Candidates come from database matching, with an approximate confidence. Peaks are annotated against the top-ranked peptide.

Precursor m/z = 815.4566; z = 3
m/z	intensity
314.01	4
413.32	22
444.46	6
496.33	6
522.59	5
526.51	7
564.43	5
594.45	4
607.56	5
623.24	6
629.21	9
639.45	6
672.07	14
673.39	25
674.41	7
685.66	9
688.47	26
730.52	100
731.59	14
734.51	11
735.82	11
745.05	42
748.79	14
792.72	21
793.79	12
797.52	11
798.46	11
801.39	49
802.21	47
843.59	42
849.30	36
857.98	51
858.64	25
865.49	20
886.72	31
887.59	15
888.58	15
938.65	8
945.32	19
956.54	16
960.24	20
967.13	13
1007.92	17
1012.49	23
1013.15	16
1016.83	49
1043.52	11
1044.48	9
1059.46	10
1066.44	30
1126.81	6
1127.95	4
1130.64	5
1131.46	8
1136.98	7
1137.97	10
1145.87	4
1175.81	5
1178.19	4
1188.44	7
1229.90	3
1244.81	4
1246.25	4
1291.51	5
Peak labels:
y3 +VER(+10.01) 413.32
y4 +L 526.51
y5 +F 673.39
y6 +G 730.52
y7 +L 843.59
y8 +I 956.54
y10 +GL 1126.81
b5 564.43
b13 2+ 688.47
b14 2+ +L 745.05
b15 2+ +I 801.39
b16 2+ +L 857.98
b17 2+ +G 886.72
b18 2+ +F 960.24
b19 2+ +L 1016.83
b21 2+ +VE 1130.64
y8-H2O 938.65
b11-H2O 2+ 594.45
b15-H2O 2+ 792.72
b16-H2O 2+ 849.30
b20 2+ or y19 2+ 1066.44
y6 M+1 731.59
y10 M+1 1127.95
Proposed peptide: IQANHQITPDSIGLILGFLVER(+10.01)
Chance of being right: 0.99
Monoisotopic mass: 2443.3463 Da
Precursor mass error: +0.7 ppm
Intensity explained: 58%
Bond coverage: 10 of 21
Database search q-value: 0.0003
From protein: Uncharacterized protein (NWMN_1606, A0A0H3KH13)
Location: 74-95
Protein's organism: Staphylococcus aureus
Measured neutral mass: 2443.348 Da
Order not shown by the fragments: I1-H5, Q6-I12, V20-E21

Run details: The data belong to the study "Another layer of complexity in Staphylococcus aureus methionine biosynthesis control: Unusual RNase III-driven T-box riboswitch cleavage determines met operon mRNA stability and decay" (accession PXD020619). The biological material was derived from Staphylococcus aureus subsp. aureus str. Newman. Experimental condition: strain: Newman; material: cells; medium: chemically defined medium without methionine; treatment: methionine addition after methionine deprivation; dose: 10 mM methionine. Proteins were digested with trypsin. Fragment m/z values are accurate only to about 0.5.